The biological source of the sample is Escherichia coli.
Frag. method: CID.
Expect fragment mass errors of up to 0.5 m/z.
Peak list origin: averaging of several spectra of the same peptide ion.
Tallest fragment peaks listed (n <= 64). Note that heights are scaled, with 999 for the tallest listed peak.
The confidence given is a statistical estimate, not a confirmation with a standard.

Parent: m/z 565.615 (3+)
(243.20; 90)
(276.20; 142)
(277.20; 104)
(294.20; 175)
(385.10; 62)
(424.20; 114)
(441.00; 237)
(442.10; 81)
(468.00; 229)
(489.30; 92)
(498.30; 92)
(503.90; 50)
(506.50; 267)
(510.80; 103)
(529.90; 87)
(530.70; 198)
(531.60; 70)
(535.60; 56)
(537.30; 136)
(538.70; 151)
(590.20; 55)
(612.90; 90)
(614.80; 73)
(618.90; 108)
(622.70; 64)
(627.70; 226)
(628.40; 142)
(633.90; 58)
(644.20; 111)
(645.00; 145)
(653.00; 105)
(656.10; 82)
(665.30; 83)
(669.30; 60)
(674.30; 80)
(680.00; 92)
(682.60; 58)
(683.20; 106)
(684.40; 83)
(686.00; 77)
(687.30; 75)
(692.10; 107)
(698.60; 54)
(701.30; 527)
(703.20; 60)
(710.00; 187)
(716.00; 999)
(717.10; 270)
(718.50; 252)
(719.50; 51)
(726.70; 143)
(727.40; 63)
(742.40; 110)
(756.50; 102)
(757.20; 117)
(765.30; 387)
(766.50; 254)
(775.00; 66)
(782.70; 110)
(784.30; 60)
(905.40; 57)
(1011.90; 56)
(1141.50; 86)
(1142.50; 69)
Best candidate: IEAALADKEAELM[Oxidation]QF
Confidence: 99%
Modified residues: oxidation on M13 | Molecular formula: C74H119N17O26S | Calculated mass: 1693.8233 Da | Share of listed intensity explained: 35% | Cleavages seen: 9 of 14 | Protein match: Ribosome-recycling factor (frr, P0A805) | Taxon: Escherichia coli
Assigned peaks: y2 294.20 | y3 441.00 | y5 683.20 | y8²⁺ 506.50 | y11²⁺ 656.10 | b2 243.20 | b4 385.10 | b5 498.30 | b11 1141.50 | b12²⁺ 627.70 | b13²⁺ 701.30 | b14²⁺ 765.30 | y3-NH3 424.20 | y4-NH3 537.30 | y5-H2O 665.30 | b12-H2O²⁺ 618.90 | b14-H2O²⁺ 756.50 | y3 iso1 442.10 | b11 iso1 1142.50